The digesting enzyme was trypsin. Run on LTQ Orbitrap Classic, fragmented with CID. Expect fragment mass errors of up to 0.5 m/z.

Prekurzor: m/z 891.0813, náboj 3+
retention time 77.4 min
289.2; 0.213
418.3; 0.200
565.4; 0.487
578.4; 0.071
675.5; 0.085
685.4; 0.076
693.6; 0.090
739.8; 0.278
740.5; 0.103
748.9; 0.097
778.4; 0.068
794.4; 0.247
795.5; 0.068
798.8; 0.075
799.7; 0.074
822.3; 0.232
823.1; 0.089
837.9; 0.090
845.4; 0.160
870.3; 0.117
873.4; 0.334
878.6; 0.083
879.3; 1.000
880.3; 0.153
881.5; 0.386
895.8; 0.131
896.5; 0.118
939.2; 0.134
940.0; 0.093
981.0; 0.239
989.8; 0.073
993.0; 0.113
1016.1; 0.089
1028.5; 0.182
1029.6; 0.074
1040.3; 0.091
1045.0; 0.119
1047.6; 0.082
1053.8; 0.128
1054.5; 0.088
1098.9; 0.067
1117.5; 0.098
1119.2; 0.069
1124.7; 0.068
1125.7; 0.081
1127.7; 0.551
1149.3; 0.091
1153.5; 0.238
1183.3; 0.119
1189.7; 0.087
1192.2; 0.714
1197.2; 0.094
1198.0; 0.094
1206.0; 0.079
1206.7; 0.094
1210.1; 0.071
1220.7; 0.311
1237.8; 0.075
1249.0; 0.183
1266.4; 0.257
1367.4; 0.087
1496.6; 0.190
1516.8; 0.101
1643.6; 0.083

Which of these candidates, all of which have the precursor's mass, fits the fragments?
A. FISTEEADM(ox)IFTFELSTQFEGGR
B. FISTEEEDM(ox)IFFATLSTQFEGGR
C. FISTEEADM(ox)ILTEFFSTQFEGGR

Option C: FISTEEADM(ox)ILTEFFSTQFEGGR. Matching b and y ions: 12 for A, 10 for B and 17 for C.

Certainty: 0.99
Fragment ions:
289.2	y3
418.3	y4
565.4	y5
693.6	y6
794.4	y7
881.5	y8
1028.5	y9
1047.6	y18^2
1206.0	y21^2
578.4	b5
778.4	b7
1040.3	b9
1153.5	b10
1496.6	b13
748.9	b13^2
1643.6	b14
822.3	b14^2
895.8	b15^2
989.8	b17^2
1053.8	b18^2
1127.7	b19^2
1192.2	b20^2
1220.7	b21^2
1249.0	b22^2
1197.2	y21-H2O^2
739.8	b13-H2O^2
981.0	b17-H2O^2
1045.0	b18-H2O^2
1183.3	b20-H2O^2
675.5	b12-H2O^2 or y6-H2O
795.5	y7+i
1029.6	y9+i